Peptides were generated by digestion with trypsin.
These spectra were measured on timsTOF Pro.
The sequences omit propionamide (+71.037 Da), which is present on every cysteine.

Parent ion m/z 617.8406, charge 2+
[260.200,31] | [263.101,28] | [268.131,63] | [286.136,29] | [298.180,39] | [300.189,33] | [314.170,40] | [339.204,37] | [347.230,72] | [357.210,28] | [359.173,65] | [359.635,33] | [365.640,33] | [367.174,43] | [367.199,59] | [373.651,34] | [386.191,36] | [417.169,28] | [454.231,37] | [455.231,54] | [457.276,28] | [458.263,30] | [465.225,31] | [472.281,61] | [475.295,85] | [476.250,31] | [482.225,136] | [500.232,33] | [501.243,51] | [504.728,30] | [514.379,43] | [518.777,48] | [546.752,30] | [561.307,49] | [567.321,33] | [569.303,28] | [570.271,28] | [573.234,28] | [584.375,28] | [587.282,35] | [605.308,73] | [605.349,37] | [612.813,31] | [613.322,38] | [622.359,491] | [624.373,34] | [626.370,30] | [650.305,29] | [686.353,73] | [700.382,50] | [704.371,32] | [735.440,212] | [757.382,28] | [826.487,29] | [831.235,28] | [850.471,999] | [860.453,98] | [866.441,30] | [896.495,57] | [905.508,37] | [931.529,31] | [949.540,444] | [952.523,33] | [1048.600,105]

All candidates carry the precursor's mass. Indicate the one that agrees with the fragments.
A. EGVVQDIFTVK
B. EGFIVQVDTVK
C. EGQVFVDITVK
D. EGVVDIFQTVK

D = EGVVDIFQTVK. Tally of matched b and y ions: 5 for A, 2 for B, 2 for C and 10 for D.

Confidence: confident, 99%
Peak labels:
347.23	y3
475.30	y4
622.36	y5
735.44	y6
850.47	y7
949.54	y8
1048.60	y9
286.14	b3
500.23	b5
613.32	b6
457.28	y4-H2O
458.26	y4-NH3
931.53	y8-H2O
268.13	b3-H2O
367.20	b4-H2O
482.23	b5-H2O
314.17	int VVD
476.25	int FQTV